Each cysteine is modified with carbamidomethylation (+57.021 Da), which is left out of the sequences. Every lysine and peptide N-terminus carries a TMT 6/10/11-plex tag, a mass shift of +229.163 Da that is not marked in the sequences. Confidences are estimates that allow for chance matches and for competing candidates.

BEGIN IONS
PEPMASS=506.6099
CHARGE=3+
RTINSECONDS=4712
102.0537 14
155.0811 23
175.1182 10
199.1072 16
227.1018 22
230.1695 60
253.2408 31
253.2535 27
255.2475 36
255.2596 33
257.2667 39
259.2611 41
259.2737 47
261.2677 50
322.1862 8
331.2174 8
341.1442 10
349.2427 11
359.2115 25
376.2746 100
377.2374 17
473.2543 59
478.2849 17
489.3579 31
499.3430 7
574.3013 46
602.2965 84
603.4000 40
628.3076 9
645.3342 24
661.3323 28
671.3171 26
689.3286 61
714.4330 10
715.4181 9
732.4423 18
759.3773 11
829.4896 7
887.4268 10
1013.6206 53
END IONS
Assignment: ENESPENIK
Reliability: 99%
Modifications: only the fixed ones; Molecular formula: C59[13C]8H110N14[15N]2O23; Explained intensity: 57%; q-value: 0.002; Protein: Molecular chaperone DnaK (MGAL_10B029984, A0A8B6FW92); Residues: 624-632; Order not fixed by the main ion series: none
Fragment matches: y1 (376.27) | y2 (489.36) | y3 (603.40) | y4 (732.44) | y5 (829.49) | b1 (359.21) | b2 (473.25) | b3 (602.30) | b4 (689.33) | y4-H2O (714.43) | y4-NH3 (715.42) | b4-H2O (671.32) | a1 (331.22) | a3 (574.30) | a4 (661.33) | PE-CO internal (199.11) | PE internal (227.10) | PEN internal (341.14) | imm(E) (102.05) | intact tag (230.17)

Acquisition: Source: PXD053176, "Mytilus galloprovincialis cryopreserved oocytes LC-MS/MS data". The biological source of the sample is Mytilus galloprovincialis. Sample details: material: oocytes; multiplexed conditions: seawater control, DMSO 1.5 M, ethylene glycol 1.5 M, each cryoprotectant with flash freezing or monitored slow freezing; fraction: 1. Enzyme used for proteolysis: trypsin. The spectra were recorded on LTQ Orbitrap Elite.